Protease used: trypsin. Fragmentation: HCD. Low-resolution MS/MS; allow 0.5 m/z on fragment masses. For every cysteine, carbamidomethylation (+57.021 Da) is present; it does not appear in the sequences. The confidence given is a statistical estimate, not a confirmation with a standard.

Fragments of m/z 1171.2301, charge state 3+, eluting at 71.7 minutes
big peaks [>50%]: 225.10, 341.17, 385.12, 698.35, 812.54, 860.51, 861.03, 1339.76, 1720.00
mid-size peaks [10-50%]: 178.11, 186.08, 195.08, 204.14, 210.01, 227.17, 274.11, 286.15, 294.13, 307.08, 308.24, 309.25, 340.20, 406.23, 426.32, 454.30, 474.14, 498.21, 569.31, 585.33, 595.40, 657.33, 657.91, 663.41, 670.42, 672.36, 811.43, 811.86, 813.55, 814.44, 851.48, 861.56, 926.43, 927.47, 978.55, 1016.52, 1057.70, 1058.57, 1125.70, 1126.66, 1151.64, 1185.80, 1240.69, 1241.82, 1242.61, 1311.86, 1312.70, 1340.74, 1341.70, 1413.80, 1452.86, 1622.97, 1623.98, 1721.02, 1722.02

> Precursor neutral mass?
First m/z − 1.00728, then × 3: 3510.668 Da.

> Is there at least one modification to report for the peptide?
No modification to report.

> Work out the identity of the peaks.
225.10 is b2, 307.08 is y2, 385.12 is b3, 406.23 is y3, 454.30 is y7^2, 498.21 is b4, 569.31 is b5, 585.33 is b10^2, 663.41 is y5, 670.42 is b12^2 or a6, 698.35 is b6, 811.43 is b7, 851.48 is y15-H2O^2, 860.51 is y15^2, 926.43 is b8, 978.55 is y8, 1125.70 is y9, 1126.66 is y9 13C, 1151.64 is b10-H2O, 1240.69 is y10 or b11, 1311.86 is y11, 1339.76 is b12, 1340.74 is b12 13C, 1622.97 is y14, 1623.98 is y14 13C, 1720.00 is y15, 1721.02 is y15 13C

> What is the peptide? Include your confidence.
{"SHCIAEIDKDAVPENLPPLTADFAEDKEVCK": "very high"}